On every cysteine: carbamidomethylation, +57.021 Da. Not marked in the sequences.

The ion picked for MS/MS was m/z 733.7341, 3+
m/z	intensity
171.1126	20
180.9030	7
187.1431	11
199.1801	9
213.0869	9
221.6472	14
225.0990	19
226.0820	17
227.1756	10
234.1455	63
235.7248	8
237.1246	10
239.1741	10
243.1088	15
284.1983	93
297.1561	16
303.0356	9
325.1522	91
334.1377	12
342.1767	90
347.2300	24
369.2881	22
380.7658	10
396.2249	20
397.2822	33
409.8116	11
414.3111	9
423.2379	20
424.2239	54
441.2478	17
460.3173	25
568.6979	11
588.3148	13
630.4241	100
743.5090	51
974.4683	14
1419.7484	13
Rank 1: QNVVFSSETYSTLIGLLLSK [good]
Modifications: none | Formula: C100H163N23O32 | Intensity explained: 79% | Bonds covered: 9 of 19 | Protein match: Leucine-rich PPR motif-containing protein, mitochondrial (Lrpprc, Q6PB66) | Species: Mus musculus
Identified fragments: {"630.4241": "y6", "284.1983": "int. LIG", "325.1522": "b3-NH3", "342.1767": "b3", "234.1455": "y2", "424.2239": "b4-NH3", "743.5090": "y7", "397.2822": "int. LIGL", "460.3173": "y4", "347.2300": "y3", "171.1126": "int. IG", "423.2379": "b4-H2O", "225.0990": "b2-H2O", "226.0820": "b2-NH3", "441.2478": "b4", "243.1088": "b2", "974.4683": "b9-H2O", "588.3148": "b5", "227.1756": "int. LI", "199.1801": "int. LI-CO"}

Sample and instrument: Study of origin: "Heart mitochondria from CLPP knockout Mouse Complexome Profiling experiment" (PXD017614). In terms of species, the sample is from Mus musculus. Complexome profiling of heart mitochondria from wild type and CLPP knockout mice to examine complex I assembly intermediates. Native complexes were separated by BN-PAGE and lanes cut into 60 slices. The sample: material: heart mitochondria; extract: digitonin, BN-PAGE gel slices. Protease: trypsin. Spectra were acquired on Q Exactive. The peak lists were processed by MaxQuant, which moves fragments of known charge to their 1+ m/z.